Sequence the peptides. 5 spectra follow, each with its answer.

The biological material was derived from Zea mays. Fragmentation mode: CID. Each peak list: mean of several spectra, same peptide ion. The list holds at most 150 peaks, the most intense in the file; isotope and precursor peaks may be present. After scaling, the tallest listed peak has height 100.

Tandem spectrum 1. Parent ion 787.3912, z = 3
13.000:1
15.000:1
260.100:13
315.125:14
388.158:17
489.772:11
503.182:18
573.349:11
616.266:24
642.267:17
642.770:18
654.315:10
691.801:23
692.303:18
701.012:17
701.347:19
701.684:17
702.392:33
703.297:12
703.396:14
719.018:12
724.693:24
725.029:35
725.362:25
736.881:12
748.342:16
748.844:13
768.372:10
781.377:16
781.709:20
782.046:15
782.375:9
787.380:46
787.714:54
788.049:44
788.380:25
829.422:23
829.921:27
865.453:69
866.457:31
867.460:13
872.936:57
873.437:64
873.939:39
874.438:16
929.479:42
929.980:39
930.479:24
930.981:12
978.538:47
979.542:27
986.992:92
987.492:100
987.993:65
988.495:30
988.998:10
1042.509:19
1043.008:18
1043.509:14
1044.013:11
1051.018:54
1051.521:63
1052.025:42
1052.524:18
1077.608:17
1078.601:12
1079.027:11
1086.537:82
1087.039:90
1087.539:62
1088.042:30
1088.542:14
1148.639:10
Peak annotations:
- b3, 260.100
- int AQD, 315.125
- b4, 388.158
- y8^2, 489.772
- b5, 503.182
- y5, 573.349
- b6, 616.266
- b12^2, 642.267
- b12^2 isotope, 642.770
- b13^2, 691.801
- b13^2 isotope, 692.303
- y18^3, 701.012
- y18^3 isotope, 701.347
- y18^3 2nd isotope, 701.684
- y6, 702.392
- b7, 703.297
- y6 isotope, 703.396
- y19^3, 724.693
- y19^3 isotope, 725.029
- y19^3 2nd isotope, 725.362
- b14^2, 748.342
- b14^2 isotope, 748.844
- y20^3, 768.372
- precursor-H2O^3, 781.377
- precursor-H2O^3 isotope, 781.709
- precursor-H2O^3 2nd isotope, 782.046
- precursor-H2O^3 3rd isotope, 782.375
- precursor^3, 787.380
- precursor^3 isotope, 787.714
- precursor^3 2nd isotope, 788.049
- precursor^3 3rd isotope, 788.380
- y14^2, 829.422
- y14^2 isotope, 829.921
- y7, 865.453
- y7 isotope, 866.457
- y7 2nd isotope, 867.460
- y15^2, 872.936
- y15^2 isotope, 873.437
- y15^2 2nd isotope, 873.939
- y15^2 3rd isotope, 874.438
- y16^2, 929.479
- y16^2 isotope, 929.980
- y16^2 2nd isotope, 930.479
- y16^2 3rd isotope, 930.981
- y8, 978.538
- y8 isotope, 979.542
- y17^2, 986.992
- y17^2 isotope, 987.492
- y17^2 2nd isotope, 987.993
- y17^2 3rd isotope, 988.495
- y18-NH3^2, 1042.509
- y18-NH3^2 isotope, 1043.008
- y18-NH3^2 2nd isotope, 1043.509
- y18-NH3^2 3rd isotope, 1044.013
- y18^2, 1051.018
- y18^2 isotope, 1051.521
- y18^2 2nd isotope, 1052.025
- y18^2 3rd isotope, 1052.524
- y9, 1077.608
- y9 isotope, 1078.601
- y19^2, 1086.537
- y19^2 isotope, 1087.039
- y19^2 2nd isotope, 1087.539
- y19^2 3rd isotope, 1088.042
- y10, 1148.639
Call: GMAQDLSWDHAAVLYEDVLVK 99%
Backbone bonds with an ion: 13 of 20

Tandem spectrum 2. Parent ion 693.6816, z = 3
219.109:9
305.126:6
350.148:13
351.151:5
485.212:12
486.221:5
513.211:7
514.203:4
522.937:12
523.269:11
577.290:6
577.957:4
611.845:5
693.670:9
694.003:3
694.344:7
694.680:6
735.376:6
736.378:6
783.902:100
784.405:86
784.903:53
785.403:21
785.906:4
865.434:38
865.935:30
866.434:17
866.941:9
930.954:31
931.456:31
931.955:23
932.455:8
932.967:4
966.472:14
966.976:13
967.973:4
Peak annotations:
- b2, 219.109
- b3, 350.148
- b3 isotope, 351.151
- a4, 485.212
- a4 isotope, 486.221
- b4, 513.211
- y14^3, 577.290
- y10^2, 611.845
- precursor^3, 693.670
- precursor^3 isotope, 694.003
- precursor^3 2nd isotope, 694.344
- precursor^3 3rd isotope, 694.680
- y12^2, 735.376
- y13^2, 783.902
- y13^2 isotope, 784.405
- y13^2 2nd isotope, 784.903
- y13^2 3rd isotope, 785.403
- y14^2, 865.434
- y14^2 isotope, 865.935
- y14^2 2nd isotope, 866.434
- y14^2 3rd isotope, 866.941
- y15^2, 930.954
- y15^2 isotope, 931.456
- y15^2 2nd isotope, 931.955
- y15^2 3rd isotope, 932.455
- y16^2, 966.472
- y16^2 isotope, 966.976
Call: FAMYPSC[Carbamidomethyl]PRPELVWGLR 90%
Backbone bonds with an ion: 6 of 16

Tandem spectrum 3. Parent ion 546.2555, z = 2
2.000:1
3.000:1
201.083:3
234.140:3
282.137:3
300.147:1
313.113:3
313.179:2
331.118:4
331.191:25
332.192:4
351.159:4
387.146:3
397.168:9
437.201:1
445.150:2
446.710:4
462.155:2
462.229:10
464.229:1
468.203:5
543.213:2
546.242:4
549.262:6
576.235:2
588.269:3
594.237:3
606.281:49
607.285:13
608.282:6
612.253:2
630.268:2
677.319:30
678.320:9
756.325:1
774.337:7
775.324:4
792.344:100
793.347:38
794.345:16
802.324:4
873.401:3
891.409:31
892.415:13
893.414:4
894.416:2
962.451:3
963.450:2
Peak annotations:
- b2, 201.083
- y2, 234.140
- b3-H2O, 282.137
- b3, 300.147
- y3-H2O, 313.179
- int N[Deamidated]AGS, 331.118
- y3, 331.191
- y3 isotope, 332.192
- b4-H2O, 397.168
- y9-H2O^2, 437.201
- y4, 462.229
- b5-H2O, 468.203
- precursor^2, 546.242
- y5, 549.262
- y6-H2O, 588.269
- y6, 606.281
- y6 isotope, 607.285
- y6 2nd isotope, 608.282
- b7-H2O, 612.253
- b7, 630.268
- y7, 677.319
- y7 isotope, 678.320
- y8-H2O, 774.337
- y8-NH3, 775.324
- y8, 792.344
- y8 isotope, 793.347
- y8 2nd isotope, 794.345
- y9-H2O, 873.401
- y9, 891.409
- y9 isotope, 892.415
- y9 2nd isotope, 893.414
- y9 3rd isotope, 894.416
- y10, 962.451
- y10 isotope, 963.450
Call: EAVN[Deamidated]AGSMPSK 99%
Backbone bonds with an ion: 9 of 10

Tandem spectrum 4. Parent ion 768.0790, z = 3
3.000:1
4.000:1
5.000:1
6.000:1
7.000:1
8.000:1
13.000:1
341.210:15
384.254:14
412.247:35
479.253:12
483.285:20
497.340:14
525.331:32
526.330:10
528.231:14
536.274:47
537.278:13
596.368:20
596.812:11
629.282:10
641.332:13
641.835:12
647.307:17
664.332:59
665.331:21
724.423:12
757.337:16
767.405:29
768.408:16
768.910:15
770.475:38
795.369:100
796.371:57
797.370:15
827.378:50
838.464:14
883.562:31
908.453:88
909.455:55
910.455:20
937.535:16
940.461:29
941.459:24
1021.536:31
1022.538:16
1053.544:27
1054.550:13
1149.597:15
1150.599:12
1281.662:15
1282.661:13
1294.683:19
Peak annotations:
- b4, 341.210
- a5, 384.254
- b5, 412.247
- y4, 479.253
- a6, 497.340
- b6, 525.331
- b6 isotope, 526.330
- y5, 536.274
- y5 isotope, 537.278
- b7, 596.368
- y6-NH3, 647.307
- y6, 664.332
- y6 isotope, 665.331
- b8, 724.423
- y7, 795.369
- y7 isotope, 796.371
- y7 2nd isotope, 797.370
- b9, 838.464
- y8, 908.453
- y8 isotope, 909.455
- y8 2nd isotope, 910.455
- b10, 937.535
- y9, 1021.536
- y9 isotope, 1022.538
- y11, 1149.597
- y11 isotope, 1150.599
- b14, 1281.662
- b14 isotope, 1282.661
Call: GLAVAIAQNVDTGAILMQGFANK 99%
Backbone bonds with an ion: 14 of 22

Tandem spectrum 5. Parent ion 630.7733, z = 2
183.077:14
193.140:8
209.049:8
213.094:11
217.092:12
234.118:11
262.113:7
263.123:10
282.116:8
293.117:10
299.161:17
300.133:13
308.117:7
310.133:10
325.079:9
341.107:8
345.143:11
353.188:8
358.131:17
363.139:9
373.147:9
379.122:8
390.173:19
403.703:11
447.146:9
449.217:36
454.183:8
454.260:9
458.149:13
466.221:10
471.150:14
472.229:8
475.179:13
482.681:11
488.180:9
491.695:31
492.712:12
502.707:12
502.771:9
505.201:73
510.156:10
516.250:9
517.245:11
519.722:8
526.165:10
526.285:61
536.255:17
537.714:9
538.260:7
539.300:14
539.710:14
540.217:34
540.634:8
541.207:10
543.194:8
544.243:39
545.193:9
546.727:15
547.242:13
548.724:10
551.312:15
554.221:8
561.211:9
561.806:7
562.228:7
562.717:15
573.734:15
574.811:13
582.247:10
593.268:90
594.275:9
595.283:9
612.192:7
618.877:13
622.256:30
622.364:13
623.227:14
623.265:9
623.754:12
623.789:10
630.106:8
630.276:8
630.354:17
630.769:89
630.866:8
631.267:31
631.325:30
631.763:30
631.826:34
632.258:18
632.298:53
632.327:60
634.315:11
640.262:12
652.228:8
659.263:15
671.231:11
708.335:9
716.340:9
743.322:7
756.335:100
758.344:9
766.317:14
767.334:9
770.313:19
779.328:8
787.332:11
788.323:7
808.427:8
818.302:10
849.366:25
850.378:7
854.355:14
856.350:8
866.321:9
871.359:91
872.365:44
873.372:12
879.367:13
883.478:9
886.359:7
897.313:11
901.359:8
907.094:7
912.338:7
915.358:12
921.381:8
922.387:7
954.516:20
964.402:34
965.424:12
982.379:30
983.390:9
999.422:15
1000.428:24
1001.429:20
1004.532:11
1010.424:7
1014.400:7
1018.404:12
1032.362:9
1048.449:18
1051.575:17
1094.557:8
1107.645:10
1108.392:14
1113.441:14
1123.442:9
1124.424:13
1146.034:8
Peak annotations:
- y2, 213.094
- a2, 234.118
- b2, 262.113
- int GSH, 282.116
- int YGS, 308.117
- int NQD, 358.131
- b3-NH3, 373.147
- b3, 390.173
- y4, 449.217
- b8^2, 475.179
- b4-NH3, 488.180
- y9-NH3^2, 491.695
- b4, 505.201
- y5, 536.255
- y10-NH3^2, 548.724
- y6, 593.268
- y6 isotope, 594.275
- precursor-NH3^2, 622.256
- precursor^2, 630.769
- precursor^2 isotope, 631.267
- precursor^2 2nd isotope, 631.763
- precursor^2 3rd isotope, 632.258
- y7, 756.335
- y8, 871.359
- y8 isotope, 872.365
- y8 2nd isotope, 873.372
- y9-NH3, 982.379
- y9-NH3 isotope, 983.390
- y9, 999.422
- b9, 1048.449
- y10, 1113.441
Call: FNQDYGSHVHG 99%
Backbone bonds with an ion: 9 of 10